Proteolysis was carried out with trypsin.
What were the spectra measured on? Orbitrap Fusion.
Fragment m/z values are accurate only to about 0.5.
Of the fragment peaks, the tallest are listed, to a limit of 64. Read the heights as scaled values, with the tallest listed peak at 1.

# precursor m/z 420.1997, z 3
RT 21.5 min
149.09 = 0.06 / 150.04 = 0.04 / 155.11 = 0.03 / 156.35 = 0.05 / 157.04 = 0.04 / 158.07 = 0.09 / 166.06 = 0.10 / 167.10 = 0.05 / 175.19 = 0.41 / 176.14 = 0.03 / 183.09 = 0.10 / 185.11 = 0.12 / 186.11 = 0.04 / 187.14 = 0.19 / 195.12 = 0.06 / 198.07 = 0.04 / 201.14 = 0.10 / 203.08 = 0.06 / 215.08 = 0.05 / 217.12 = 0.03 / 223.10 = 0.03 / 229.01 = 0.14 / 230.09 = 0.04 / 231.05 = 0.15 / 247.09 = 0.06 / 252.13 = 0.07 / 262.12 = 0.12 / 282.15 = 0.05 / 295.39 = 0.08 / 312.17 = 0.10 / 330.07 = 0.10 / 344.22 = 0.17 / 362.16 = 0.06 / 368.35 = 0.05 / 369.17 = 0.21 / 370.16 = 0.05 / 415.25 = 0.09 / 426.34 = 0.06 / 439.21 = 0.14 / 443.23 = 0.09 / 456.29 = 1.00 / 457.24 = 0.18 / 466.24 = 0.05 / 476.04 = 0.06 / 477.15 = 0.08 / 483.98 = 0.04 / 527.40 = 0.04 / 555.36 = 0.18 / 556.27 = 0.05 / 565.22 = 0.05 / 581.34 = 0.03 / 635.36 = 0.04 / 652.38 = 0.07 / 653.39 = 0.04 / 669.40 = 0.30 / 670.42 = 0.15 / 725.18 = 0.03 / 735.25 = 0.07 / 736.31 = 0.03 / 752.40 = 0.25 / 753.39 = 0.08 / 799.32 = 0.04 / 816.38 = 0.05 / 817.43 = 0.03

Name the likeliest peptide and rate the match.
IDDVM(ox)NVSGHR
How sure: 99%
Alternative assignments: none found

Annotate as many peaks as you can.
158.07  y1-NH3
175.19  y1
185.11  y3²⁺
201.14  a2
312.17  y2
344.22  b3
369.17  y3
370.16  y3 isotope
415.25  a4
439.21  y4-NH3
443.23  b4
456.29  y4
457.24  y4 isotope
555.36  y5
556.27  y5 isotope
669.40  y6
670.42  y6 isotope
816.38  y7
817.43  y7 isotope

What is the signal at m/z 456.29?
Peak m/z 456.29 -> y4: the last 4 residues (SGHR), charge 1+.

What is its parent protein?
Acetyl-coenzyme A synthetase (acsA, A0R5G1), residues 812 to 822.

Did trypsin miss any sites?
No missed cleavages.